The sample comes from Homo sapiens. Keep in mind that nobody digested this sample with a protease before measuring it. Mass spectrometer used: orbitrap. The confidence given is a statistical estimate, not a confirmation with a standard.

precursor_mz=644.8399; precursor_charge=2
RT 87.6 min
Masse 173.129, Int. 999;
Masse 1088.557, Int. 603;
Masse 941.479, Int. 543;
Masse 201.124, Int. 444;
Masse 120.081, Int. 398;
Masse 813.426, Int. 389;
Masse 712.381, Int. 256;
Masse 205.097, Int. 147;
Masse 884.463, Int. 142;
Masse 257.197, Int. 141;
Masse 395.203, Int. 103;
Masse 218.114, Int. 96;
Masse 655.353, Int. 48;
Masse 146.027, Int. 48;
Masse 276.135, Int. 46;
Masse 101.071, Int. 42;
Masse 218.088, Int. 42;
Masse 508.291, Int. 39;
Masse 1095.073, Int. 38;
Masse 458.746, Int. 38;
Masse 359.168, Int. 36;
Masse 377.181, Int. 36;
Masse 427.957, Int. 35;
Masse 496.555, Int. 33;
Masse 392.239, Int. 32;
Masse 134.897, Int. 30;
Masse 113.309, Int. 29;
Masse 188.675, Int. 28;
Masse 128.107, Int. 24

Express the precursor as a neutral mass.
First m/z − 1.00728, then × 2: 1287.665 Da.

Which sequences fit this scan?
TVFGATGFLGRY
Posterior probability: 99%

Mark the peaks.
imm(F) at 120.08, a2 at 173.13, b2 at 201.12, internal FG at 205.10, internal FGA at 276.14, internal FGAT at 377.18, y3 at 395.20, y4 at 508.29, y5 at 655.35, y6 at 712.38, y7 at 813.43, y8 at 884.46, y9 at 941.48, y10 at 1088.56

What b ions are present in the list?
b2.